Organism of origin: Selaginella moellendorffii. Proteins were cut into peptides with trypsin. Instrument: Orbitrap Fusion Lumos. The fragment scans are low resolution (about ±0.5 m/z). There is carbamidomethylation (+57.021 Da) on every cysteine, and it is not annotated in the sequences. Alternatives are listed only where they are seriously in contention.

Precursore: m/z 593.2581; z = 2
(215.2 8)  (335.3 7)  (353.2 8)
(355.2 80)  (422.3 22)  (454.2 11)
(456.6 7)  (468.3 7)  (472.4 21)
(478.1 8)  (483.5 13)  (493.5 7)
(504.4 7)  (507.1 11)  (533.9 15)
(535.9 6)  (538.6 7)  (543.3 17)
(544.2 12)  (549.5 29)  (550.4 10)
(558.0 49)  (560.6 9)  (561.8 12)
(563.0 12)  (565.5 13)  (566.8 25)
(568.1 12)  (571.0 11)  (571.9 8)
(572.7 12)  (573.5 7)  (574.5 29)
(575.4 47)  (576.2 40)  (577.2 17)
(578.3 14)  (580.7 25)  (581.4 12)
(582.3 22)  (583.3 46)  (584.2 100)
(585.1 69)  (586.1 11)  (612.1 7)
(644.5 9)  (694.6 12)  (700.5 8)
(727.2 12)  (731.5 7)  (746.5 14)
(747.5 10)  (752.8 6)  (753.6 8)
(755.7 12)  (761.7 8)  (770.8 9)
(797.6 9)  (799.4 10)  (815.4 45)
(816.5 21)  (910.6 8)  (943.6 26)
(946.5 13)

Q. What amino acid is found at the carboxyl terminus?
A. K, lysine.

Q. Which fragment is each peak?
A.
335.3: y3
422.3: y4
700.5: y6
815.4: y7
943.6: y8
472.4: y8 2+
353.2: b3-H2O
468.3: b4-H2O
583.3: b5-H2O
746.5: b6-H2O
215.2: a2
584.2: precursor-H2O 2+
816.5: y7 isotope

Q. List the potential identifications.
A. EIQDDYSMGK (high)